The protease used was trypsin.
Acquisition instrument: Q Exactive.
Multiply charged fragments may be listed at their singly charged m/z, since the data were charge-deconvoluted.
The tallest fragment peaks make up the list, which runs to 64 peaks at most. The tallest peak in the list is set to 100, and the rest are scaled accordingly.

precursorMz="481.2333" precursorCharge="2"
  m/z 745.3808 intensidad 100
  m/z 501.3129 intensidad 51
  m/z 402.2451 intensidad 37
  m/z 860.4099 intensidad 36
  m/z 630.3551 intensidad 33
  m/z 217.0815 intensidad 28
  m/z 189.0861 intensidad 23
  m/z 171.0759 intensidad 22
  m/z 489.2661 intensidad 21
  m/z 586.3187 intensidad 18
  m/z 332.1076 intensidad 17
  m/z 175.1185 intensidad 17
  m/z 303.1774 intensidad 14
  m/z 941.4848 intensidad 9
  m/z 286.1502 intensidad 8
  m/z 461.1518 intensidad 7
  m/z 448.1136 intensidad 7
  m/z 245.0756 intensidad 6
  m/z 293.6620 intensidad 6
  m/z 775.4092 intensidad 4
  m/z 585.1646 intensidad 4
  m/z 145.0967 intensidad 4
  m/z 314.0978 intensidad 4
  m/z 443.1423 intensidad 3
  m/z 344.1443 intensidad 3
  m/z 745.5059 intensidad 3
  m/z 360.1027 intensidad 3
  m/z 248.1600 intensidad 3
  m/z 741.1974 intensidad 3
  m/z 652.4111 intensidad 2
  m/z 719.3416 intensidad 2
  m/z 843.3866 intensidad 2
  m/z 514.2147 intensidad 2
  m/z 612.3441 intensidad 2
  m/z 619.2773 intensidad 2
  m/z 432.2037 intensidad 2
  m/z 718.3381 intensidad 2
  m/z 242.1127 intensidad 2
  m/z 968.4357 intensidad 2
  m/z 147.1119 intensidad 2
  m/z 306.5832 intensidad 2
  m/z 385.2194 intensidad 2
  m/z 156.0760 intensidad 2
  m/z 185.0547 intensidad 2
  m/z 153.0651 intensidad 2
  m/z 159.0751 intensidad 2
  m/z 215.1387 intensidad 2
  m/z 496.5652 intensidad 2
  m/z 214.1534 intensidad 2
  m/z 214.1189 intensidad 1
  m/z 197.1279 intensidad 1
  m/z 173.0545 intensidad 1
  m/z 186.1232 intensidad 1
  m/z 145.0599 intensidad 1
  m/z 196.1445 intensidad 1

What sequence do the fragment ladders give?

For the precursor at m/z 481.2333 in charge state 2+, the neutral mass is 960.452 Da.

Starting from water plus a proton (19.018), the y series reads from the C-terminus:
y1 175.1185: +156.1007 = R
y2 303.1774: +128.0589 = Q
y3 402.2451: +99.0677 = V
y4 501.3129: +99.0678 = V
y5 630.3551: +129.0422 = E
y6 745.3808: +115.0257 = D
y7 860.4099: +115.0291 = D
Delta mass, final y ion to intact peptide (MH+): 101.05 = T

Reading from the N-terminal end, the b series starts at a proton (1.007):
b2 217.0815: +216.0742 = a gap consistent with C + L/I, or D + T, or E + S
b3 332.1076: +115.0261 = D
b4 461.1518: +129.0442 = E

The matched peptide is TDDEVVQR, calculated mass 960.451 Da.

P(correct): 0.99
Assigned peaks:
- 175.1185: y1
- 189.0861: a2
- 217.0815: b2
- 245.0756: internal-DE
- 286.1502: y2-NH3
- 303.1774: y2
- 314.0978: b3-H2O
- 332.1076: b3
- 344.1443: internal-DEV
- 360.1027: internal-DDE
- 385.2194: y3-NH3
- 402.2451: y3
- 443.1423: b4-H2O
- 461.1518: b4
- 501.3129: y4
- 612.3441: y5-H2O
- 630.3551: y5
- 745.3808: y6
- 843.3866: y7-NH3
- 860.4099: y7